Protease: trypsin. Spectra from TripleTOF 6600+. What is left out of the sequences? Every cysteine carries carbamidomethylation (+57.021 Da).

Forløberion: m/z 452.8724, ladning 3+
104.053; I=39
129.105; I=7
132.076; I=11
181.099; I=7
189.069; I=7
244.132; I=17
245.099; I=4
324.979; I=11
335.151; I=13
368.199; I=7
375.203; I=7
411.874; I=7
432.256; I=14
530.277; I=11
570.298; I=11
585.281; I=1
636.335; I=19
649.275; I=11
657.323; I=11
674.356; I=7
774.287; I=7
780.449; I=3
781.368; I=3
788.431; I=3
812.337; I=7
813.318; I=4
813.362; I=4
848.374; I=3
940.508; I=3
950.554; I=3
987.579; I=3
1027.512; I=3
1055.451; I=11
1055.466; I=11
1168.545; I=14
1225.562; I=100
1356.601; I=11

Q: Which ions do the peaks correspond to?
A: 335.151 = y2+ | 649.275 = y5+ | 812.337 = y6+ | 1055.451 = y8+ | 1168.545 = y9+ | 1225.562 = y10+ | 189.069 = b2+ | 1356.601 = prec+ | 244.132 = int(DK) | 104.053 = imm. M

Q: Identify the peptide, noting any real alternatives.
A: MGIDKYNAECR
Chance of being right: 99%

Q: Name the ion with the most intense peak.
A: At m/z 1225.562 the ion is y10+, which denotes the last 10 residues (GIDKYNAECR), charge 1+.